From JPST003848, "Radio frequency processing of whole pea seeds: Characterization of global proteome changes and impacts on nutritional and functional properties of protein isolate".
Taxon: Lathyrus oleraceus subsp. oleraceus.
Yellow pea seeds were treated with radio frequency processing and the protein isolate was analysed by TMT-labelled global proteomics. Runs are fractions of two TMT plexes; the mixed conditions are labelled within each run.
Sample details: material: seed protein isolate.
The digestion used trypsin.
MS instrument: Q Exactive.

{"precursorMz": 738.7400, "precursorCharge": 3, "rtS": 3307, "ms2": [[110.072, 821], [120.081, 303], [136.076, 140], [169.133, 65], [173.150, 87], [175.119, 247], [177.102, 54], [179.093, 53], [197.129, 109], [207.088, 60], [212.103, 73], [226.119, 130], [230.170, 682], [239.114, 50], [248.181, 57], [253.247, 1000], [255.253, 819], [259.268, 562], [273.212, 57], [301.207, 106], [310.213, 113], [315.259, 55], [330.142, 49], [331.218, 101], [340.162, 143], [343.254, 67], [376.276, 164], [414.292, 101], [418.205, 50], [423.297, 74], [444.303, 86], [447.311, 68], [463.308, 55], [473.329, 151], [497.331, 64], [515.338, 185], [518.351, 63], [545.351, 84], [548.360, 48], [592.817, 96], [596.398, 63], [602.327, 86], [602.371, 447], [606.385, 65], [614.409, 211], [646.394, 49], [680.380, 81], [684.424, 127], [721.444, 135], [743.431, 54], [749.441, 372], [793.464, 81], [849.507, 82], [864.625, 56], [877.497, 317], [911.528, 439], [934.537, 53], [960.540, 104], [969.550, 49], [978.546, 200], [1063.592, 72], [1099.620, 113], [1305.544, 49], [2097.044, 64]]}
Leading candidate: (tmt)-TITGFQTHSTPVLLAAGDR
Match confidence: very high
Modifications: a TMT 6/10/11-plex tag on the N-terminus | Formula: C95[13C]4H161N26[15N]O30 | Precursor mass error: -1.2 ppm | Intensity explained: 47% | Backbone bonds with an ion: 13 of 18 | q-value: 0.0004 | Protein: 26S proteasome non-ATPase regulatory subunit 2 homolog (KIW84_073756, A0A9D4VQC8) | Residues: 838-856 | Protein's organism: Pisum sativum | Measured neutral mass: 2213.198 Da | Order not shown by the fragments: S9-T10, P11-L13, L14-A15, G17-D18
Fragment ions: imm(H) at 110.072 | tag ion at 230.170 | b4 at 602.371 | y9 at 911.528 | b5 at 749.441 | b6 at 877.497 | imm(F) at 120.081 | y1 at 175.119 | b7 at 978.546 | a5 at 721.444 | y11 at 1099.620 | internal-PVL at 310.213 | b7-H2O at 960.540 | b1 at 331.218 | b9-H2O++ at 592.817 | b2 at 444.303 | y6 at 602.327 | b3 at 545.351 | a6 at 849.507 | internal-PVLL at 423.297 | b16++ at 934.537 | y4 at 418.205 | y3-NH3 at 330.142